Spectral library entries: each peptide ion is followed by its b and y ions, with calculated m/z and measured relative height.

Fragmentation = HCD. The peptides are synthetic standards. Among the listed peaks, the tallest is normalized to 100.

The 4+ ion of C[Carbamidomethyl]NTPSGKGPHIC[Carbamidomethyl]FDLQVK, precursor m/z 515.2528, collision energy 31
147.113 90 y1
246.181 73 y2
275.081 81 b2
346.159 8 b10+++
374.240 19 y3
376.129 65 b3
437.197 8 b12+++
455.229 23 y7++
487.324 71 y4
511.771 29 y8++
518.735 31 b10++
524.562 25 b14+++
529.277 15 y14+++
561.628 100 y15+++
580.300 58 y9++
595.310 35 y16+++
602.351 56 y5
628.826 15 y10++
633.324 21 y17+++
655.292 8 b12++
657.337 62 y11++
721.385 21 y12++
749.419 83 y6
749.895 35 y13++
786.340 42 b14++
793.411 58 y14++
841.938 48 y15++
909.450 100 y7
1022.534 27 y8

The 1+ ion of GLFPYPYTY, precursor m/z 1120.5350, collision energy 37
171.113 18 b2
182.081 30 y1
283.129 100 y2
318.181 26 b3
415.234 9 b4
446.192 15 y3
543.245 39 y4
578.297 1 b5
706.308 6 y5

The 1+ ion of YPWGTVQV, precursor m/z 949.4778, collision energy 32
246.145 52 y2
261.123 100 b2
345.213 16 y3
447.203 79 b3
504.224 69 b4
605.272 77 b5
689.362 14 y6
704.340 70 b6
786.414 72 y7
832.399 50 b7

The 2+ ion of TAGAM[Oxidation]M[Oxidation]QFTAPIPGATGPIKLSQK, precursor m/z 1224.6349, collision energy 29
362.203 5 y3
475.287 10 y4
595.221 2 b6
603.382 7 y5
723.280 5 b7
813.519 7 y7
870.348 10 b8
870.541 12 y8
971.396 2 b9
971.588 7 y9
1001.046 5 y19++
1042.433 15 b10
1074.563 5 y20++
1138.593 10 y22++
1139.486 2 b11
1174.111 2 y23++
1196.700 100 y12
1252.570 12 b12
1406.837 71 y14
1477.874 17 y15
1578.921 20 y16
1725.990 7 y17
1854.048 2 y18

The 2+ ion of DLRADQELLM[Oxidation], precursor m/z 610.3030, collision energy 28
166.053 100 y1
279.137 58 y2
350.175 1 b6++
385.219 2 b3
392.221 5 y3
414.696 10 b7++
456.257 2 b4
471.238 9 b8++
521.264 2 y4
527.780 2 b9++
571.283 6 b5
699.342 6 b6
828.385 38 b7
941.469 68 b8
1054.553 67 b9

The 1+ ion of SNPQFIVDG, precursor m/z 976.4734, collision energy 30
202.082 30 b2
290.135 13 y3
299.135 16 b3
427.194 42 b4
550.287 8 y5
574.262 100 b5
687.346 39 b6
775.398 26 y7
786.414 11 b7

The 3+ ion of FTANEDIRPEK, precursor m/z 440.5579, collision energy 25
147.113 4 y1
249.123 13 b2
321.700 26 y5++
373.208 5 y3
443.735 4 y7++
500.757 22 y8++
529.309 5 y4
536.275 100 y9++
586.799 69 y10++
642.393 7 y5
678.273 2 b6
757.420 8 y6
886.463 8 y7
1000.506 5 y8